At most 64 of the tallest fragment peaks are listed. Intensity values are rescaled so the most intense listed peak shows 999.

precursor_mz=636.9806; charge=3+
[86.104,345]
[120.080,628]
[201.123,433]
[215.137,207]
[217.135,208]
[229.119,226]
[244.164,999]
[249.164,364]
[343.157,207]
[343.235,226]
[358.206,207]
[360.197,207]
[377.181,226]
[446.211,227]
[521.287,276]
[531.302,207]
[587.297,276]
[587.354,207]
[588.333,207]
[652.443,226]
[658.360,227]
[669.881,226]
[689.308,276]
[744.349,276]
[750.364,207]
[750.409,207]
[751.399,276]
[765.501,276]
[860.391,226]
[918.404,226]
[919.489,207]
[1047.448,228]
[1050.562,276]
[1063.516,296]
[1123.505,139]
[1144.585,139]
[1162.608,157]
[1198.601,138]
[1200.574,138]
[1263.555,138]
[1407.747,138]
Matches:
1) DLNC(+57.02)PFLEGLYITEPK 90%
Chemical formula: C87H133N19O27S
Monoisotopic mass: 1907.9339 Da
Precursor mass error: -7.3 ppm
Organism: Homo sapiens
Observed mass: 1907.920 Da
Residues whose order the peaks leave open: D1-L2, C4-F6, E8-L10, Y11-E14, P15-K16
Assignments:
mz,ion
120.080,immonium F
201.123,a2
229.119,b2
244.164,y2
343.157,b3
750.409,y6
860.391,b7
1162.608,y10

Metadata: The sample is from Homo sapiens. The sample: material: induced pluripotent stem cells; strain: 32R1-P32. Digest: trypsin. Data acquired on TripleTOF 5600.